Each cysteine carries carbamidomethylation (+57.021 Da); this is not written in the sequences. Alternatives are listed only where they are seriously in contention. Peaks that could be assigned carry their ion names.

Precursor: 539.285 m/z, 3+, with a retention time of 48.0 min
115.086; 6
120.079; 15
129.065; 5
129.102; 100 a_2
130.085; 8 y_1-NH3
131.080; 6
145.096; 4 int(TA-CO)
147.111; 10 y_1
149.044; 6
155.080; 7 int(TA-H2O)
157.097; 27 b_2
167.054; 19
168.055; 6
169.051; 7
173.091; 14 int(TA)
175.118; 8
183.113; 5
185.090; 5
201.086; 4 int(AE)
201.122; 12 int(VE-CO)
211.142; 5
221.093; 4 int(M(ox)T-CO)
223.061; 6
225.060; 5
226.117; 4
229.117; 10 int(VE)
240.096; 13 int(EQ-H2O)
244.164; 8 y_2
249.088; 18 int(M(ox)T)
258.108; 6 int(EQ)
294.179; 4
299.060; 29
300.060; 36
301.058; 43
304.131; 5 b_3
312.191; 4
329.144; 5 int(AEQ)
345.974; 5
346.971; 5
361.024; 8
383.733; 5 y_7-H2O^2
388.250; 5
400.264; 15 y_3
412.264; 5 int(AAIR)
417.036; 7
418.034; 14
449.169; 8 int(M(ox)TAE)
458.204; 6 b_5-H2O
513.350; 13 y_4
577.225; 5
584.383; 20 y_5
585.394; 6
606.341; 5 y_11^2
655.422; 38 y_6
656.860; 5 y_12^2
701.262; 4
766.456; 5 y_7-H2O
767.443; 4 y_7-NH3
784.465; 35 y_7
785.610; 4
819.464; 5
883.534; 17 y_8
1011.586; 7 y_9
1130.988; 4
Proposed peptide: GVM(ox)TAEQVEAAIRPK
Certainty: 99%
PTMs: oxidation on M3
Monoisotopic mass: 1614.8399 Da
Intensity explained: 60%
Source protein: L-allo-threonine aldolase (ltaA, A0A0K2GAZ3)
Location: 108-122
Organism: Nitrospira moscoviensis

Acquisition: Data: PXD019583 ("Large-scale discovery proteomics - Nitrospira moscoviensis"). Species sampled: Nitrospira moscoviensis. The sample: run type: fraction series; strain: M-1; genome: NZ_CP011801.1; material: cells; medium: NOB mineral salts medium with nitrite; setting: membrane bioreactor, steady state; extract: soluble protein fraction, high pH reversed-phase fractionated; fraction: high pH fraction 5. Digested with trypsin. Note that the instrument was Q Exactive.